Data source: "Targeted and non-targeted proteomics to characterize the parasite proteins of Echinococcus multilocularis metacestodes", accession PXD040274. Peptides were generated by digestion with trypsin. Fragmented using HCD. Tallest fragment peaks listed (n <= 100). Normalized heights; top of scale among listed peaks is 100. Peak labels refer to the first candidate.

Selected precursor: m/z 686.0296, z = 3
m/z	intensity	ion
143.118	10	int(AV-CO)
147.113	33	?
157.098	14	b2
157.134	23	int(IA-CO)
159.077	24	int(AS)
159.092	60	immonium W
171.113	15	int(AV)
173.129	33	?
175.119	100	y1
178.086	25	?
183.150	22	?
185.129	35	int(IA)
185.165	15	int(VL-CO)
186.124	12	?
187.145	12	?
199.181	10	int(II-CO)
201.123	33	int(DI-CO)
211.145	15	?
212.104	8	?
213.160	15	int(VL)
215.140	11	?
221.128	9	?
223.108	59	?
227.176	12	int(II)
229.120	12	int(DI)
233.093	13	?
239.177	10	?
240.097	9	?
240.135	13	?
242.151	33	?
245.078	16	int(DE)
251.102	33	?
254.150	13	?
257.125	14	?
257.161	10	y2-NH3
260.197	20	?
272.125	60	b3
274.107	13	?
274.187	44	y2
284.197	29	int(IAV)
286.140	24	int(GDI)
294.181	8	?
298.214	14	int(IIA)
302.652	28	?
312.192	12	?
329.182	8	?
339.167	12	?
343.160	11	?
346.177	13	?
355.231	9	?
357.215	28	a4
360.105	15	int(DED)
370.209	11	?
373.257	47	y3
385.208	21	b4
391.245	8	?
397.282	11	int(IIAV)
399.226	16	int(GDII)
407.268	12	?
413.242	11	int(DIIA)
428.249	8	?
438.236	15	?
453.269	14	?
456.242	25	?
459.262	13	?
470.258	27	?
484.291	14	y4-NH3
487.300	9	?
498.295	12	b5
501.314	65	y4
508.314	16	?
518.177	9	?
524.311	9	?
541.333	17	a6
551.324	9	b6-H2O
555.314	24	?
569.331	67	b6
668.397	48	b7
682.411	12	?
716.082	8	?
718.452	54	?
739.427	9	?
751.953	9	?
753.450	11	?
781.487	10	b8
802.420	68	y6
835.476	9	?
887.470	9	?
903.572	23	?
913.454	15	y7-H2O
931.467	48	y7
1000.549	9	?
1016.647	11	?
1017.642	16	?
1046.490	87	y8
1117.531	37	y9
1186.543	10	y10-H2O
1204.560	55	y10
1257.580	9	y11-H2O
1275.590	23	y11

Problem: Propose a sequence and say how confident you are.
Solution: VGDIIAVLASADEDWQVVR [very high, 99%]